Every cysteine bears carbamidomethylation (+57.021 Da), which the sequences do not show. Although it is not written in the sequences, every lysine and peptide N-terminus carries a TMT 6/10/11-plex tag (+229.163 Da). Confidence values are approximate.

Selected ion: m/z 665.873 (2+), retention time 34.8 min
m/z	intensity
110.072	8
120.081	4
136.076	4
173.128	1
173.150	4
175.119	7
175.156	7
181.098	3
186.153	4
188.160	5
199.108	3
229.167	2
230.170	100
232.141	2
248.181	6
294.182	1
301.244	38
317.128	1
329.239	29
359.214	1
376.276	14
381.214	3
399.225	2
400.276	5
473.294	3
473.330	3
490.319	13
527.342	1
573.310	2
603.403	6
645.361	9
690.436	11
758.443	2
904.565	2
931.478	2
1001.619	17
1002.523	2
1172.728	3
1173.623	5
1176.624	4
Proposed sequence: VAMNILNNGR (confidence 99%)
Intensity explained: 58%; Cleavages seen: 6 of 9; Observed mass: 1329.731 Da
Matched peaks:
- 175.119: y1+
- 232.141: y2+
- 573.310: y5+
- 931.478: y8+
- 1002.523: y9+
- 329.239: b1+
- 400.276: b2+
- 645.361: b4+
- 758.443: b5+
- 301.244: a1+
- 317.128: int AMN
- 230.170: tag ion

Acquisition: The sample was taken from Danio rerio. Experimental condition: material: testis; time: 21 days exposure. Peptides were generated by digestion with trypsin. Tandem mass spectra were obtained on Q Exactive.